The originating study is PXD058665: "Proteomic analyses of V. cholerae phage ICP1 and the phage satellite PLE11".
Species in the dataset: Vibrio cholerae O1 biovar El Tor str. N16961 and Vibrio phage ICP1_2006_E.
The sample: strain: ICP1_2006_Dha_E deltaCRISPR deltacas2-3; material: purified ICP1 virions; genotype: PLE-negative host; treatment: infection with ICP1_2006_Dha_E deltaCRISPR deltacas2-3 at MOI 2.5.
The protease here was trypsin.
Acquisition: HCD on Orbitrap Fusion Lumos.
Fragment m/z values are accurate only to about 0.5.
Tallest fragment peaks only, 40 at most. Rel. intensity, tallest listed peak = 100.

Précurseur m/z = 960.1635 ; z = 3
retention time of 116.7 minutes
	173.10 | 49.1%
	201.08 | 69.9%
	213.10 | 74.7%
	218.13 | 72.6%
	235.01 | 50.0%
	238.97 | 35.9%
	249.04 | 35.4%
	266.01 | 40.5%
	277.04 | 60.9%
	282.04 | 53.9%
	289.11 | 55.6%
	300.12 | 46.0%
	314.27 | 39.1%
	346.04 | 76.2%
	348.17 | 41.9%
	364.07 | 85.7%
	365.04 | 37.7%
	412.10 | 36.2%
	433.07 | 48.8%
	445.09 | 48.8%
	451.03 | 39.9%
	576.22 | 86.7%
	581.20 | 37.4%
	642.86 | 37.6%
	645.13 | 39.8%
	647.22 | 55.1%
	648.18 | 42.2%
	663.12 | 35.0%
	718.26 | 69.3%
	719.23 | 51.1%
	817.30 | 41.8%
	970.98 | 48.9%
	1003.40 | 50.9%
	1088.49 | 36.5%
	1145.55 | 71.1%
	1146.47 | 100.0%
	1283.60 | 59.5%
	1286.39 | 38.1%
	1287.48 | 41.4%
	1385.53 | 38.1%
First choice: LSM[+15.9949]ESVLVTVTATM[+15.9949]THGSALVAAGTEAAK (very likely)
Modified residues: oxidation on M3 and oxidation on M14
Monoisotopic mass: 2877.4464 Da
Precursor mass error: +7.7 ppm
Bond coverage: 10 of 28
Neutral mass: 2877.469 Da
Stretches of unproven order: L1-S2, E4-H16, S18-L20, G24-E26, A28-K29
Fragment matches: 576.22 = y6, 218.13 = y2, 1145.55 = y13, 201.08 = b2, 718.26 = y8, 289.11 = y3, 647.22 = y7, 173.10 = a2, 348.17 = b3, 817.30 = y9, 1088.49 = y12